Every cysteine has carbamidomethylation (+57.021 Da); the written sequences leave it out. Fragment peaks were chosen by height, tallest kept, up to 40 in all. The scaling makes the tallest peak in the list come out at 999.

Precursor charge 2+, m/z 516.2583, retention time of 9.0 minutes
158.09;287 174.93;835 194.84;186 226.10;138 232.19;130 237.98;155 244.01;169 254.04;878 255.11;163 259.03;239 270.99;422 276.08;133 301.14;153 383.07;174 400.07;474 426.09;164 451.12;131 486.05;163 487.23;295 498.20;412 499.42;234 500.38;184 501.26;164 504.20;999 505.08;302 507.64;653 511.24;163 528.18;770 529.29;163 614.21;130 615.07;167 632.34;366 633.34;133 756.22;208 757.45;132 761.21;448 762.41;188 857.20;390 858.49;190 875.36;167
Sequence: NREQPMTR, confident
Mods: none; Calculated monoisotopic mass: 1030.4978 Da; Explained intensity: 61%; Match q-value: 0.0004; Protein match: Ribosomal RNA small subunit methyltransferase H (rsmH, P60391); Order not fixed by the main ion series: N1-R2, P5-M6
Fragment ions:
174.93: y(1)
254.04: b(2)-NH3
259.03: y(2)-NH3
270.99: b(2)
276.08: y(2)
383.07: b(3)-NH3
400.07: b(3)
504.20: y(4)
505.08: y(4) isotope
528.18: b(4)
529.29: b(4) isotope
614.21: y(5)-H2O
632.34: y(5)
633.34: y(5) isotope
756.22: b(6)
761.21: y(6)
762.41: y(6) isotope
857.20: b(7)

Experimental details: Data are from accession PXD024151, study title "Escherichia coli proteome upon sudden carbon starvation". Sample from Escherichia coli. The enzyme used for digestion was trypsin. Measured on LTQ Orbitrap Elite (CID). Fragments were measured at unit resolution, so match them within 0.5 m/z.